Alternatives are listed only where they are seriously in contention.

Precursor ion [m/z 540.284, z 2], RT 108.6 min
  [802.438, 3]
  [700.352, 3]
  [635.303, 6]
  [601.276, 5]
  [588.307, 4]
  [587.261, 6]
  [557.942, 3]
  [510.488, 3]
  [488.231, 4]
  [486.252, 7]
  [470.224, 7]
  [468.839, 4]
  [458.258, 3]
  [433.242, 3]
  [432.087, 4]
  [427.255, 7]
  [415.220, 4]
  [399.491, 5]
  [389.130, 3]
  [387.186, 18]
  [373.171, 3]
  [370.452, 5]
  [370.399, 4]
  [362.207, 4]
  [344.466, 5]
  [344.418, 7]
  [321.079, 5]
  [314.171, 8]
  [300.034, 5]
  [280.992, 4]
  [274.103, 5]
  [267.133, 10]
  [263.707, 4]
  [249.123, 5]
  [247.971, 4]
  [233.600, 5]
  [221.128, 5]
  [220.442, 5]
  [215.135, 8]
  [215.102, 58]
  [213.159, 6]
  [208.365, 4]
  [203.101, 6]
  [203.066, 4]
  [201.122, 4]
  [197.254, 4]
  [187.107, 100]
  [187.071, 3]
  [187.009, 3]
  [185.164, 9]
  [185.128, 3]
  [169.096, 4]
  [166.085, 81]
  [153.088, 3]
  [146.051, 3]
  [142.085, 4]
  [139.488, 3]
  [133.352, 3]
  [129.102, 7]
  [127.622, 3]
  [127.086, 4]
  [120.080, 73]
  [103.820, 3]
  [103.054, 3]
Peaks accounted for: 166.085 -> y1, 267.133 -> y2, 215.102 -> b2, 314.171 -> b3, 427.255 -> b4, 700.352 -> b7, 249.123 -> y2-H2O, 362.207 -> y3-H2O, 433.242 -> y4-H2O, 635.303 -> y6-H2O, 187.107 -> a2, 185.128 -> internal AL, 185.164 -> internal VI-CO, 187.071 -> internal DA, 201.122 -> internal IS, 203.066 -> internal SD, 213.159 -> internal VI, 274.103 -> internal SDA, 387.186 -> internal ISDA, 415.220 -> internal VISD, 120.080 -> F immonium
Peptide: DVVISDALTF
ID confidence: 99%
Runners-up: none in contention
Calculated mass: 1078.5546 Da | Bond coverage: 6 of 9 | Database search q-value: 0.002

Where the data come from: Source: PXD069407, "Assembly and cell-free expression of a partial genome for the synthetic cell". Conditions of this sample: material: cell-free expression reaction (PURE system); time: 16 h at 37 °C; extract: tryptic digest. Peptides were produced with trypsin as the protease. Measurements were performed with Q Exactive as the instrument.